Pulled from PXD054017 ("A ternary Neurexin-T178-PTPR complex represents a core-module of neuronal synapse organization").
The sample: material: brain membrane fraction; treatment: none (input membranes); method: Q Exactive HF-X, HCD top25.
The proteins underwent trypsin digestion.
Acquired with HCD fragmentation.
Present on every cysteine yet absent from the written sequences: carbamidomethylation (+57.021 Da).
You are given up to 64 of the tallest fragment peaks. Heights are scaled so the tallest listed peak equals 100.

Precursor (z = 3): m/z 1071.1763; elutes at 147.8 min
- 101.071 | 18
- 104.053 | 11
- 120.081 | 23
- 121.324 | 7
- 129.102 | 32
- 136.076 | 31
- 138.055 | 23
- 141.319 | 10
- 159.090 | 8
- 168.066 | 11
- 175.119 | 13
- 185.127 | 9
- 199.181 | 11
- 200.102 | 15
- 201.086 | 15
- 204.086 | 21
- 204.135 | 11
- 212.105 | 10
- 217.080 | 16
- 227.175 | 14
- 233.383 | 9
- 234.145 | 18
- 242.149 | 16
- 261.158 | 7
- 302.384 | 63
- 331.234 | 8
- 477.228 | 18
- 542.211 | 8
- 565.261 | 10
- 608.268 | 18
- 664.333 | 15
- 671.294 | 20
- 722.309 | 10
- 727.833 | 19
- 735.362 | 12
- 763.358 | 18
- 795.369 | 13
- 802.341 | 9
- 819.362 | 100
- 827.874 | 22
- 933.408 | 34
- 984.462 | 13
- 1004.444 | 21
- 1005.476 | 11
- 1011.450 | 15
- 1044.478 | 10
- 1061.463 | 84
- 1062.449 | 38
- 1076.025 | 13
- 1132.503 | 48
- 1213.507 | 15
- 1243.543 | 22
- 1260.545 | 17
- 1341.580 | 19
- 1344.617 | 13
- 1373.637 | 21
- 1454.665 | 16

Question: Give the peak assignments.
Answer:
| m/z | ion |
|---|---|
| 101.071 | immonium Q |
| 104.053 | immonium M |
| 129.102 | y1-H2O |
| 136.076 | immonium Y |
| 185.127 | internal-IA |
| 199.181 | internal-LL-CO |
| 200.102 | internal-AQ |
| 201.086 | internal-AE |
| 212.105 | internal-NP |
| 217.080 | internal-SE |
| 227.175 | internal-LL |
| 234.145 | y2 |
| 242.149 | internal-QI |
| 477.228 | y4 |
| 565.261 | b5 |
| 608.268 | y5 |
| 664.333 | b6 |
| 671.294 | b12²⁺ |
| 722.309 | y6 |
| 727.833 | b13²⁺ |
| 735.362 | y14-NH3²⁺ |
| 763.358 | b14²⁺ |
| 795.369 | b7 |
| 802.341 | y7-NH3 |
| 819.362 | y7 |
| 827.874 | b15²⁺ |
| 933.408 | y8 |
| 1004.444 | y9 |
| 1011.450 | b9 |
| 1061.463 | y10 |
| 1062.449 | y10 M+1 |
| 1076.025 | b20²⁺ |
| 1132.503 | y11 |
| 1213.507 | b11 |
| 1243.543 | y12-NH3 |
| 1260.545 | y12 |
| 1341.580 | b12 |
| 1373.637 | y13 |
| 1454.665 | b13 |

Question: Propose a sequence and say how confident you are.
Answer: KYSADVMSEMAQIAEALLQAGANPNMQDSK
Confidence: near certain

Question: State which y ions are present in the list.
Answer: y2, y4, y5, y6, y7, y8, y9, y10, y11, y12 and y13.

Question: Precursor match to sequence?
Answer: Theoretical m/z 1071.1738; mass error +2.3 ppm.

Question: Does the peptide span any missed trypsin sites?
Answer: 1, namely after K1.

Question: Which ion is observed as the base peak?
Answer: m/z 819.362 is identified as y7, representing the last 7 residues (PNMQDSK), charge 1+.